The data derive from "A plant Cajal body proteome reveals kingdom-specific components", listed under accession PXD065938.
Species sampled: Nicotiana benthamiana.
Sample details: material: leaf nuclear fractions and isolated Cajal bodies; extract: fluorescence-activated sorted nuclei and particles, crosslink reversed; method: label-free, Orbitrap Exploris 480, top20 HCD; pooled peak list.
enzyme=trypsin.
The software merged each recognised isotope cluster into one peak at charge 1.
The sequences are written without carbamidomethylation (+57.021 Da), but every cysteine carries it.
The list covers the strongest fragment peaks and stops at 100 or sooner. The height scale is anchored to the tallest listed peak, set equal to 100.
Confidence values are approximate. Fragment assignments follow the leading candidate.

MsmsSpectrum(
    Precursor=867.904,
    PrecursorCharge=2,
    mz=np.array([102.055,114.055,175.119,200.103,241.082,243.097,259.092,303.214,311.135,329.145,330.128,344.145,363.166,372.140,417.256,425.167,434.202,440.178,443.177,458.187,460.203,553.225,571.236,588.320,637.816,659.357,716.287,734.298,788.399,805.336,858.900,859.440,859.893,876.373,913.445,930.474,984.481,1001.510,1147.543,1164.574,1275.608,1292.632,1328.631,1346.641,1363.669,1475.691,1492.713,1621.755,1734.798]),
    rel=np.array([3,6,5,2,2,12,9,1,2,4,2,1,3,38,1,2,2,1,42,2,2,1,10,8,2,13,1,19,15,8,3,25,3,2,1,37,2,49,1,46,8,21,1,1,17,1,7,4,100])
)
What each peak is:
175.12,y1
303.21,y2
417.26,y3
588.32,y5
659.36,y6
788.40,y7
859.44,y8
930.47,y9
1001.51,y10
1164.57,y11
1292.63,y12
1363.67,y13
1492.71,y14
1621.76,y15
114.06,b1
243.10,b2
372.14,b3
443.18,b4
571.24,b5
734.30,b6
805.34,b7
876.37,b8
913.45,y9-NH3
984.48,y10-NH3
1147.54,y11-NH3
1275.61,y12-NH3
637.82,y12-H2O++
1346.64,y13-NH3
1475.69,y14-NH3
425.17,b4-H2O
553.23,b5-H2O
716.29,b6-H2O
344.15,a3
858.90,p-H2O++
1734.80,p
200.10,int. AQ
241.08,int. EE-H2O
259.09,int. EE
311.14,int. EAQ-H2O
329.15,int. EAQ
330.13,int. EEA
363.17,int. AQY
434.20,int. AQYA
458.19,int. EEAQ
102.06,imm(E)
Proposed sequence: [Acetyl]-AEEAQYAAAEAGNNKR (prob. 99%)
Modified residues: acetylation on the N-terminus
Matched intensity: 99%
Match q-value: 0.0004
Precursor neutral mass: 1733.793 Da